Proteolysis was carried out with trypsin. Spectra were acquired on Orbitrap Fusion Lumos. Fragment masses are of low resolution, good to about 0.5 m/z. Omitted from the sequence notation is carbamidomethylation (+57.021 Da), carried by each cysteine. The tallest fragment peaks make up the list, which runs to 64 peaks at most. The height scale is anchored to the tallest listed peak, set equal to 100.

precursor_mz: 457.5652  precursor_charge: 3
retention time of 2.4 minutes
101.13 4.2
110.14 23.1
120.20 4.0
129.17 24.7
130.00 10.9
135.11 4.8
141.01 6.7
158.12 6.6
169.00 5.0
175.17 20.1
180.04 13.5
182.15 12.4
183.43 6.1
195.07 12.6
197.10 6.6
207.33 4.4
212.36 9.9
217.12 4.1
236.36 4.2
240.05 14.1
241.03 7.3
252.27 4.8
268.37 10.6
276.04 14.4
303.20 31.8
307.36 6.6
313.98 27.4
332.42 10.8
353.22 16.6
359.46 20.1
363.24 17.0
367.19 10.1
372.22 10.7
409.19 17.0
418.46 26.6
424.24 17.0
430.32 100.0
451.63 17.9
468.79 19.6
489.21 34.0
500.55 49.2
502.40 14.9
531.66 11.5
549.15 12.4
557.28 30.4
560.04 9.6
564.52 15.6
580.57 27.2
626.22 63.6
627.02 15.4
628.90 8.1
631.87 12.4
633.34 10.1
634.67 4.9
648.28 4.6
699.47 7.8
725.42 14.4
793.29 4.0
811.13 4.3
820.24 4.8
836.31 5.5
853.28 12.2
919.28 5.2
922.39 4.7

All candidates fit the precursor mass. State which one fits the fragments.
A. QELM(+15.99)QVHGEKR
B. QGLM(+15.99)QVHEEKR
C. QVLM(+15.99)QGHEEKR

QELM(+15.99)QVHGEKR, candidate A.

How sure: firm, 99%
Fragment annotation:
| m/z | ion |
|---|---|
| 101.13 | a1 |
| 110.14 | Imm-H |
| 158.12 | y1-NH3 |
| 175.17 | y1 |
| 240.05 | b2-H2O |
| 303.20 | y2 |
| 313.98 | y5++ |
| 353.22 | b3-H2O |
| 363.24 | y6++ |
| 372.22 | y9+++ |
| 451.63 | precursor-H2O+++ |
| 489.21 | y4 |
| 500.55 | y8++ |
| 557.28 | y9++ |
| 626.22 | y5 |
| 627.02 | y5 M+1 |
| 725.42 | y6 |
| 853.28 | y7 |
| 922.39 | b8-NH3 |